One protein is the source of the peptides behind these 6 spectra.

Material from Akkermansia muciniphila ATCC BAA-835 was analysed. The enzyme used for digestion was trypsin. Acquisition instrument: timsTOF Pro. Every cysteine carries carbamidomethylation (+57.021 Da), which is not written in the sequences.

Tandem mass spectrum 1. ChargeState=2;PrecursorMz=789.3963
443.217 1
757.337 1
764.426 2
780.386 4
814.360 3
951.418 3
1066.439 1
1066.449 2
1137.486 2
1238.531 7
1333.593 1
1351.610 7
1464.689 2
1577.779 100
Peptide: LLITADHGNAEHMR
Assignment confidence: 0.99
Not ruled out: n/a
Interpreted peaks: 443.217: y3 | 757.337: y6 | 764.426: b7 | 780.386: precursor-H2O++ | 814.360: y7 | 951.418: y8 | 1066.449: y9 | 1137.486: y10 | 1238.531: y11 | 1333.593: y12-H2O | 1351.610: y12 | 1464.689: y13 | 1577.779: precursor

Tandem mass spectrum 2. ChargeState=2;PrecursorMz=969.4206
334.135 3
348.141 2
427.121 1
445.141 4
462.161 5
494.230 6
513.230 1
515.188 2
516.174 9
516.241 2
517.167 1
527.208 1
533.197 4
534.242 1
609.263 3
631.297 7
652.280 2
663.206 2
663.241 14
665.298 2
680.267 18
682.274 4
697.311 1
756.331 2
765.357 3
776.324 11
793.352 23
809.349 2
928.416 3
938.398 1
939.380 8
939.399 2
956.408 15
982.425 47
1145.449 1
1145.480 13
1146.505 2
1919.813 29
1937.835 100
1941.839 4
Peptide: QMSDAFLYPEFDGFDR
Assignment confidence: 0.99
Not ruled out: n/a
Interpreted peaks: 334.135: int. DAF | 445.141: b4-NH3 | 462.161: b4 | 494.230: y4 | 515.188: b5-H2O | 516.174: b5-NH3 | 533.197: b5 | 609.263: y5 | 663.241: b6-NH3 | 680.267: b6 | 756.331: y6 | 765.357: a7 | 776.324: b7-NH3 | 793.352: b7 | 928.416: a8 | 938.398: b8-H2O | 939.399: b8-NH3 | 956.408: b8 | 982.425: y8 | 1145.480: y9 | 1937.835: precursor

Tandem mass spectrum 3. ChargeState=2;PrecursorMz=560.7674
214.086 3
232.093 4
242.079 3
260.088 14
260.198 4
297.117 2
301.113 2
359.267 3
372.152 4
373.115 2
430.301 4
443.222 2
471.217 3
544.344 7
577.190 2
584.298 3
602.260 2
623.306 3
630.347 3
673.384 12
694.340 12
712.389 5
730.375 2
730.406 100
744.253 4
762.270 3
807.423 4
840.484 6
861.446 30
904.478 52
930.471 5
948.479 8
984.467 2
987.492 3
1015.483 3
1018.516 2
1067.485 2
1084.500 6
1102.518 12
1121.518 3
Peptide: DGSMGENAVLK
Assignment confidence: 0.99
Not ruled out: n/a
Interpreted peaks: 232.093: a3 | 242.079: b3-H2O | 260.088: b3 | 260.198: y2 | 301.113: int. GEN | 359.267: y3 | 372.152: int. GENA | 373.115: b4-H2O | 430.301: y4 | 544.344: y5 | 577.190: b6 | 673.384: y6 | 712.389: y7-H2O | 730.406: y7 | 744.253: b8-H2O | 762.270: b8 | 861.446: y8 | 930.471: y9-H2O | 948.479: y9 | 987.492: y10-H2O
Another precursor seems to contribute: TNPIAM[+15.9949]DTIK/2 at m/z 560.29, with 623.306: y5 | 694.340: y6 | 807.423: y7 | 904.478: y8 | 1018.516: y9

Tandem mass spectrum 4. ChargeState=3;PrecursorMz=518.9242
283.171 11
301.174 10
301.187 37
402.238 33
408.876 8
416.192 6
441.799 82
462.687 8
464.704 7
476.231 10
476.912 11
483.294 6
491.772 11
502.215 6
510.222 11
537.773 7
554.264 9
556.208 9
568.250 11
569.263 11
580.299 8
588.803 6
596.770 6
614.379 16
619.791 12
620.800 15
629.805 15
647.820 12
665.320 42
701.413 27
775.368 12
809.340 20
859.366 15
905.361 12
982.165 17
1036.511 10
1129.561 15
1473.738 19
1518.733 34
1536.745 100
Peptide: QPAEM[+15.9949]SGHSLVTPGK
Assignment confidence: 0.99
Not ruled out: n/a
Interpreted peaks: 301.187: y3 | 402.238: y4 | 462.687: b9-NH3++ | 483.294: y5-H2O | 491.772: y10++ | 556.208: b5-NH3 | 568.250: b11-H2O++ | 614.379: y6 | 620.800: y12-H2O++ | 629.805: y12++ | 665.320: y13++ | 701.413: y7 | 1129.561: y11

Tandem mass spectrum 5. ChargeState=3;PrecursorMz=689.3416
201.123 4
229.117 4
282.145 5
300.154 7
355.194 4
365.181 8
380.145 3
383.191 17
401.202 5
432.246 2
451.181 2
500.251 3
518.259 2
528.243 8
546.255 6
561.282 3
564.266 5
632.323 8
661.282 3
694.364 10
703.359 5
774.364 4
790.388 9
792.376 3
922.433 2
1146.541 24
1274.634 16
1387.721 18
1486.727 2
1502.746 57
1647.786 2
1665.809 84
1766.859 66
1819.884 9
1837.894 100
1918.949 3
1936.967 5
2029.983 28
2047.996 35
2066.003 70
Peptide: EVATYDLKPQMSAAEVADK
Assignment confidence: 0.99
Not ruled out: n/a
Interpreted peaks: 201.123: a2 | 229.117: b2 | 282.145: b3-H2O | 300.154: b3 | 380.145: int. TYD | 383.191: b4-H2O | 401.202: b4 | 432.246: y4 | 451.181: int. ATYD | 546.255: b5-H2O | 561.282: y5 | 564.266: b5 | 632.323: y6 | 661.282: b6-H2O | 694.364: y13++ | 703.359: y7 | 774.364: b7-H2O | 790.388: y8 | 792.376: b7 | 1146.541: y11 | 1274.634: y12 | 1387.721: y13 | 1502.746: y14 | 1647.786: y15-H2O | 1665.809: y15 | 1766.859: y16 | 1819.884: y17-H2O | 1837.894: y17 | 1918.949: y18-H2O | 1936.967: y18 | 2066.003: precursor

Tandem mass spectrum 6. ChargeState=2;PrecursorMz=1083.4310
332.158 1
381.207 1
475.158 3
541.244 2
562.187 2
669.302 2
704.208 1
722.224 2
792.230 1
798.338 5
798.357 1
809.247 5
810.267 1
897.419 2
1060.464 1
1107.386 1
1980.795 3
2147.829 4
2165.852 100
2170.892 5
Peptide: GEQCSCSPAEYVEQCYAK
Assignment confidence: 0.99
Not ruled out: n/a
Interpreted peaks: 381.207: y3 | 475.158: b4 | 541.244: y4 | 562.187: b5 | 669.302: y5 | 704.208: b6-H2O | 722.224: b6 | 792.230: b7-NH3 | 798.338: y6 | 809.247: b7 | 897.419: y7 | 1060.464: y8 | 2165.852: precursor

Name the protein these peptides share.
2,3-bisphosphoglycerate-independent phosphoglycerate mutase (gpmI, B2UMU5).

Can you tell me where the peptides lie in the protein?
DGSMGENAVLK (95-105), GEQCSCSPAEYVEQCYAK (214-231), QMSDAFLYPEFDGFDR (269-284), EVATYDLKPQMSAAEVADK (365-383), LLITADHGNAEHMR (438-451), QPAEMSGHSLVTPGK (500-514).

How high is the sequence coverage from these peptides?
Coverage: 93 of 514 residues, 18%.